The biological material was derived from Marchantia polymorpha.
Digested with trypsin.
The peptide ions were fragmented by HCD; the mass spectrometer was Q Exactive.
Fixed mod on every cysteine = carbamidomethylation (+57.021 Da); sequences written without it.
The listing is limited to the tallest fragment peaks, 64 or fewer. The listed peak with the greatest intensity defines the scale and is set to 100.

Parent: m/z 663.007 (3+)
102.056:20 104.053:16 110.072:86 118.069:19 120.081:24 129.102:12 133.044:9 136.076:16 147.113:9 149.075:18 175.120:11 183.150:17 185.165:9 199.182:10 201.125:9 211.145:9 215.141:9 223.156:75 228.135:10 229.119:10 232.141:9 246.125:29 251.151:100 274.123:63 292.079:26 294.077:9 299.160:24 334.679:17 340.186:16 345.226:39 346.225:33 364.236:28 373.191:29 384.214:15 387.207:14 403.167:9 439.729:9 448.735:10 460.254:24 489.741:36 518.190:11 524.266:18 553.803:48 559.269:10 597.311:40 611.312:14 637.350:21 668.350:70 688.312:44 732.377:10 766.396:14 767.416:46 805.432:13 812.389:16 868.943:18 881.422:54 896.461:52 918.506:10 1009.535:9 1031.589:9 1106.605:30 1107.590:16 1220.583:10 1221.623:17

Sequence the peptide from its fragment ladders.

The precursor sits at m/z 663.007 with charge 3+, so the neutral mass is 1985.999 Da.

The y series is read from the C-terminus and starts from water plus a proton (19.018):
y1 175.120: +156.102 = R
y2 232.141: +57.021 = G
y3 345.226: +113.085 = L/I
y4 460.254: +115.028 = D
y5 597.311: +137.057 = H
y6 668.350: +71.039 = A
y7 767.416: +99.066 = V
y8 896.461: +129.045 = E
y10 1106.605: +210.144 = tentatively L/I + P, order unknown
y11 1221.623: +115.018 = D
Subtracting the last y ion from MH+: 765.38 = a gap, left open

b series, reading in from the N-terminus, initial value a proton (1.007):
b2 251.151: +250.144 = tentatively H + L/I, order unknown
b3 364.236: +113.085 = L/I
b4 524.266: +160.030 = C(+57.02)
b5 637.350: +113.084 = L/I
b6 766.396: +129.046 = E
b7 881.422: +115.026 = D

The steps fix <gap 250.144>LCLED<gap 210.144>EVAHDLGR, where a mass stands for residues that they leave open. Mass does not tell L from I, so L stands for either.

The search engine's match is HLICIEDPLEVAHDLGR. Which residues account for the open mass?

250.144 Da is HL, whose residues add up to 250.143.
210.144 Da is PL, whose residues add up to 210.137.
Its calculated mass is 1985.999 Da, and the precursor gives 1985.999.

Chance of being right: 99%
Annotated peaks: 175.120 (y1+), 232.141 (y2+), 345.226 (y3+), 460.254 (y4+), 597.311 (y5+), 299.160 (y5++), 668.350 (y6+), 334.679 (y6++), 767.416 (y7+), 384.214 (y7++), 896.461 (y8+), 448.735 (y8++), 1106.605 (y10+), 553.803 (y10++), 1221.623 (y11+), 611.312 (y11++), 732.377 (y13++), 812.389 (y14++), 868.943 (y15++), 251.151 (b2+), 364.236 (b3+), 524.266 (b4+), 637.350 (b5+), 766.396 (b6+), 881.422 (b7+), 489.741 (b8++), 439.729 (y8-H2O++), 346.225 (b3-H2O+), 223.156 (a2+), 183.150 (PL-CO internal), 201.125 (EV-CO internal), 211.145 (PL internal), 229.119 (EV internal), 246.125 (IC-CO internal), 274.123 (IC internal), 340.186 (PLE internal), 387.207 (LIC internal), 403.167 (CIE internal), 518.190 (CIED internal), 102.056 (Imm-E), 110.072 (Imm-H), 133.044 (Imm-C(cam))